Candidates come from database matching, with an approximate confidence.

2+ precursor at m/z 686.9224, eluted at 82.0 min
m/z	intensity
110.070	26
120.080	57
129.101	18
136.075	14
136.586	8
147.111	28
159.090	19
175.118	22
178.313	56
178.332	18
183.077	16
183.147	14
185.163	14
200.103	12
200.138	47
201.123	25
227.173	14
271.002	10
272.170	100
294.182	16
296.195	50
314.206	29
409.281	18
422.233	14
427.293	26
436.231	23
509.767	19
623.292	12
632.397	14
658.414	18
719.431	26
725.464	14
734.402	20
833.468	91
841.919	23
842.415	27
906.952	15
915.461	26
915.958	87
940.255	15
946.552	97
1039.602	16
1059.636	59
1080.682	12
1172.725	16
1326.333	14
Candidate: LSILLNSSLTALK (prob. 99%)
Mods: none | Monoisotopic mass: 1371.8337 Da | Error: -2.5 ppm | Bond coverage: 7 of 12 | Order taken from the database: L1-S2, S8-L12
Annotation:
110.070	26	?
120.080	57	?
129.101	18	y1-H2O
136.075	14	?
136.586	8	?
147.111	28	y1
159.090	19	?
175.118	22	?
178.313	56	?
178.332	18	?
183.077	16	?
183.147	14	?
185.163	14	?
200.103	12	?
200.138	47	?
201.123	25	b2
227.173	14	?
271.002	10	?
272.170	100	?
294.182	16	?
296.195	50	b3-H2O
314.206	29	b3
409.281	18	b4-H2O
422.233	14	?
427.293	26	b4
436.231	23	?
509.767	19	?
623.292	12	?
632.397	14	y6
658.414	18	?
719.431	26	y7
725.464	14	?
734.402	20	?
833.468	91	y8
841.919	23	?
842.415	27	?
906.952	15	?
915.461	26	?
915.958	87	?
940.255	15	?
946.552	97	y9
1039.602	16	?
1059.636	59	y10
1080.682	12	?
1172.725	16	y11
1326.333	14	?

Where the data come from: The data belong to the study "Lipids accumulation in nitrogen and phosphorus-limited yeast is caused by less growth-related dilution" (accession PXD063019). Organisms in this study: Yarrowia lipolytica and Rhodotorula toruloides. The protease here was trypsin. Fragmentation method: HCD.